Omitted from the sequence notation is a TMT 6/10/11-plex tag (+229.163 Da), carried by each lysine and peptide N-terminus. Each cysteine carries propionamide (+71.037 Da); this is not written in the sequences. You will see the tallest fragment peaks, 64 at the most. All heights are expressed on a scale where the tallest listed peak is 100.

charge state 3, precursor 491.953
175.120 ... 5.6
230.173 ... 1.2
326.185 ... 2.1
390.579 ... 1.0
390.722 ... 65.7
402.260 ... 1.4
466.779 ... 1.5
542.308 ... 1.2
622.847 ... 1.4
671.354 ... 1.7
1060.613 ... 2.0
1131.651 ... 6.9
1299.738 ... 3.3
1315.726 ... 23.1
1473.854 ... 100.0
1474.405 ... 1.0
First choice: KSEEGAAPAR (confidence 90%)
Modifications: only the fixed ones
Intensity explained: 58%
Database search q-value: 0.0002
Explained peaks: 175.120 y1, 542.308 y6, 671.354 y7, 402.260 b3(2+), 466.779 b4(2+), 1060.613 b6, 1131.651 b7, 1299.738 b9, 326.185 y3-NH3, 1473.854 parent, 230.173 intact tag

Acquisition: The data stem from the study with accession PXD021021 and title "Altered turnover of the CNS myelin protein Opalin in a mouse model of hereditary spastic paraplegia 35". Organism of origin: Mus musculus. The study asks how loss of fatty acid 2-hydroxylase (FA2H), the cause of spastic paraplegia 35, changes the protein make-up of central nervous system myelin. Brain myelin from wild-type and FA2H knockout mice aged 6, 13 and 17 months was compared by TMT-labelled quantitative proteomics. Experimental condition: material: brain myelin; mixed conditions: wild type and FA2H knockout at 6, 13 and 17 months. Proteins were proteolysed with trypsin. The instrument was LTQ Orbitrap Velos. Peaks come from MaxQuant's processed lists, in which most multiply charged fragments are given as 1+.